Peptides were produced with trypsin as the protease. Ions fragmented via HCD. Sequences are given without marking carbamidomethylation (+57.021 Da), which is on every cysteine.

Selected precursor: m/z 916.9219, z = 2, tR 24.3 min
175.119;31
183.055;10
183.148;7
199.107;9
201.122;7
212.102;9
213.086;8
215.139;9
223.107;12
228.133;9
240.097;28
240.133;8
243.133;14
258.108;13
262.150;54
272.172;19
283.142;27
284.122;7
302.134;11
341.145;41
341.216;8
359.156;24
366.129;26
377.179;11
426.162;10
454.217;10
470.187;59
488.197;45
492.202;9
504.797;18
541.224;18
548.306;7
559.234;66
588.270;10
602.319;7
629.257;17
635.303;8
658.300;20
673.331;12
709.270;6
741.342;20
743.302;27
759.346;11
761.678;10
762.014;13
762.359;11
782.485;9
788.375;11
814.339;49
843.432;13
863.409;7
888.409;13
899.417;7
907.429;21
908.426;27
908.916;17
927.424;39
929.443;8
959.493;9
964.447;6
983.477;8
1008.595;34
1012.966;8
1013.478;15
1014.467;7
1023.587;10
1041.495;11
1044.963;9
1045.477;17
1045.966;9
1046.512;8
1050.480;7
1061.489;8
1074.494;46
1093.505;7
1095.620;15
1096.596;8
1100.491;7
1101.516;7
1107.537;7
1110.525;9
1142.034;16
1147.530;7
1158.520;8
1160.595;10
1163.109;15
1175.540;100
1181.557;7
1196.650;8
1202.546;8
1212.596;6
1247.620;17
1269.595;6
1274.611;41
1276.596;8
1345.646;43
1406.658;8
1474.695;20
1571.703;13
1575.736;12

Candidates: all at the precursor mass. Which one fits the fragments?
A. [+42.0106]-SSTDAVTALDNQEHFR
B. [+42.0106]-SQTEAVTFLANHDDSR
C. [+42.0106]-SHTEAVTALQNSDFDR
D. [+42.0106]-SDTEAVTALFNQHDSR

B, which is [+42.0106]-SQTEAVTFLANHDDSR. The b and y ion matches total 1 for A, 24 for B, 1 for C and 4 for D.

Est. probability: 99%
Annotation: 175.119 [y1]; 201.122 [int. VT]; 240.097 [b2-18]; 258.108 [b2]; 262.150 [y2]; 284.122 [int. TEA-18]; 302.134 [int. TEA]; 341.145 [b3-18]; 359.156 [b3]; 377.179 [y3]; 470.187 [b4-18]; 488.197 [b4]; 492.202 [y4]; 541.224 [b5-18]; 559.234 [b5]; 588.270 [y10^2]; 629.257 [y5]; 658.300 [b6]; 673.331 [y12^2]; 741.342 [b7-18]; 743.302 [y6]; 759.346 [b7]; 788.375 [y14^2]; 814.339 [y7]; 888.409 [b8-18]; 927.424 [y8]; 1074.494 [y9]; 1158.520 [y10-17]; 1175.540 [y10]; 1274.611 [y11]; 1345.646 [y12]; 1474.695 [y13]; 1571.703 [b14]; 1575.736 [y14]